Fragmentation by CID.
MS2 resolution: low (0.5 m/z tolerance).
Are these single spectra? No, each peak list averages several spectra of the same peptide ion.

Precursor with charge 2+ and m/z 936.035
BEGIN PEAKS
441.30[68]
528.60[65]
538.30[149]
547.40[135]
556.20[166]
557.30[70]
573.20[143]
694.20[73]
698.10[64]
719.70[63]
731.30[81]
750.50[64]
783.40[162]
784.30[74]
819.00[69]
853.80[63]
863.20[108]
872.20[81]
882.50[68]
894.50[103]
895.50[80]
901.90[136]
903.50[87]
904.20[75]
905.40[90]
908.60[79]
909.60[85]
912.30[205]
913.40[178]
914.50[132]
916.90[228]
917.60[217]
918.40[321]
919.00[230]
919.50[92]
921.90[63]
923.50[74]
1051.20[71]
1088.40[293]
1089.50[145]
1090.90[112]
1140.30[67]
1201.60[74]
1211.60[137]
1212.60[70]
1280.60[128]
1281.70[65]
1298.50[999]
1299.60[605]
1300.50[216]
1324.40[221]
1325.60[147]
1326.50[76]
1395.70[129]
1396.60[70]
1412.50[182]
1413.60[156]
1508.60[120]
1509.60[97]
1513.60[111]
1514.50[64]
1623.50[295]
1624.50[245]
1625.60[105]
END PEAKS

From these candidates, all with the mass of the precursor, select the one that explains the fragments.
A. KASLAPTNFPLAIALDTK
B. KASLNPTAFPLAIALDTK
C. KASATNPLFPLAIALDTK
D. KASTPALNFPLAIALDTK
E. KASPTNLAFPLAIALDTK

C, i.e. KASATNPLFPLAIALDTK. Number of matched b and y ions: 13 for A, 13 for B, 18 for C, 15 for D and 14 for E.

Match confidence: very strong
Labelled peaks: y(7) 731.30; y(10) 1088.40; y(11) 1201.60; y(12) 1298.50; y(13) 1412.50; y(14) 1513.60; b(6) 573.20; b(8) 783.40; b(11) 1140.30; b(12) 1211.60; b(13) 1324.40; b(14) 1395.70; b(15) 1508.60; b(16) 1623.50; y(9)-H2O 923.50; y(12)-H2O 1280.60; b(6)-NH3 556.20; b(9)-H2O 912.30; b(6)-NH3 M+1 557.30; b(8) M+1 784.30; y(10) M+1 1089.50; b(12) M+1 1212.60; y(12)-H2O M+1 1281.70; y(12) M+1 1299.60; b(13) M+1 1325.60; b(14) M+1 1396.60; y(13) M+1 1413.60; b(15) M+1 1509.60; y(14) M+1 1514.50; b(16) M+1 1624.50